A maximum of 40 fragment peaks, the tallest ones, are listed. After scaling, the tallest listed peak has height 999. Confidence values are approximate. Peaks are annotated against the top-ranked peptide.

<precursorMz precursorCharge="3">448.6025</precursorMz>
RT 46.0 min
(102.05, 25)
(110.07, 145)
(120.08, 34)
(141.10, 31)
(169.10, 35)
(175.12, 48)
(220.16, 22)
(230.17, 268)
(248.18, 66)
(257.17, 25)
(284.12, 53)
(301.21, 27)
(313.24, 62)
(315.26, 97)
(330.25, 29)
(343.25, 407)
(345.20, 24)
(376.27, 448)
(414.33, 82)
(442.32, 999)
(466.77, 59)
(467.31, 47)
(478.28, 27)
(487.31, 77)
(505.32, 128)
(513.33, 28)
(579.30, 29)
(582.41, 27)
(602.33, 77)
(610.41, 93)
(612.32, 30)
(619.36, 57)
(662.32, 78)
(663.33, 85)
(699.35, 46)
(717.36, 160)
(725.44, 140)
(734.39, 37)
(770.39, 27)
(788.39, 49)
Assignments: {"y1": 376.27, "y2": 505.32, "y3": 619.36, "y4": 734.39, "b1": 343.25, "b2": 442.32, "b4": 610.41, "b5": 725.44, "y2-H2O": 487.31, "y3-NH3": 602.33, "y4-NH3": 717.36, "y5-NH3": 788.39, "a1": 315.26, "a2": 414.33, "a4": 582.41, "internal PA-CO": 141.10, "internal PA": 169.10, "internal PAD": 284.12, "imm. E": 102.05, "intact tag": 230.17}
Rank 1: (tmt)-LVPADNEK(tmt) [confident]
Matched intensity: 78%
Bonds covered: 6 of 7
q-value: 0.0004
Source protein: Acetyltransferase component of pyruvate dehydrogenase complex (DLAT, A0ABI7ZC99)
Residues: 597-604
Taxon: Felis catus

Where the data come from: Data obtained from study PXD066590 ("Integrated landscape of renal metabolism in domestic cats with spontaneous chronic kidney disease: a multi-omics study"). Sample from Felis catus. The proteins had been digested by trypsin. MS used: Orbitrap Fusion Lumos.